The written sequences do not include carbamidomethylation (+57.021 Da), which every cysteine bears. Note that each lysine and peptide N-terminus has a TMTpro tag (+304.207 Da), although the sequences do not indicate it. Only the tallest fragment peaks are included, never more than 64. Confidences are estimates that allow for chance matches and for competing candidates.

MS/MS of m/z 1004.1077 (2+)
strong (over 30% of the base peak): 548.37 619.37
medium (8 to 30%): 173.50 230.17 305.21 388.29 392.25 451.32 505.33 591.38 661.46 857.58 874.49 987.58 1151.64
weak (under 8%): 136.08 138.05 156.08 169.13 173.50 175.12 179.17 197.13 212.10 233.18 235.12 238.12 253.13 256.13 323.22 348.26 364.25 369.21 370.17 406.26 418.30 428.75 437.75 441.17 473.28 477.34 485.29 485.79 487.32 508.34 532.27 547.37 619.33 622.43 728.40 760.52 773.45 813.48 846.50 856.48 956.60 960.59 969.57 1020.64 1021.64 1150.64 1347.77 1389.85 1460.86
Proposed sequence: SLNPGTIYPVLPK
Certainty: near certain
Other candidates: -
Mods: only the fixed ones
Theoretical neutral mass: 2006.2061 Da
Backbone bonds with an ion: 11 of 12
From protein: Sodium-dependent multivitamin transporter (Slc5a6, O70247)
Protein's organism: Rattus norvegicus
Order not shown by the fragments: P4-G5
Explained peaks:
- 136.08: immonium Y
- 169.13: int. PV-CO
- 197.13: int. PV
- 212.10: int. NP
- 238.12: int. PGT-H2O
- 256.13: int. PGT
- 305.21: tag ion
- 364.25: a1
- 369.21: int. PGTI
- 370.17: int. NPGT
- 392.25: b1
- 451.32: y1
- 473.28: int. IYPV
- 477.34: a2
- 487.32: b2-H2O
- 505.33: b2
- 532.27: int. PGTIY
- 548.37: y2
- 591.38: a3
- 619.37: b3
- 661.46: y3
- 760.52: y4
- 773.45: b5
- 846.50: a6
- 856.48: b6-H2O
- 857.58: y5
- 874.49: b6
- 969.57: b7-H2O
- 987.58: b7
- 1020.64: y6
- 1150.64: b8

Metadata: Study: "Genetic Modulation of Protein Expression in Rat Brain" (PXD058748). The sample material stems from Rattus norvegicus. Experimental condition: material: whole brain. Proteolysis was carried out with trypsin. Fragmentation: HCD; instrument: Orbitrap Fusion.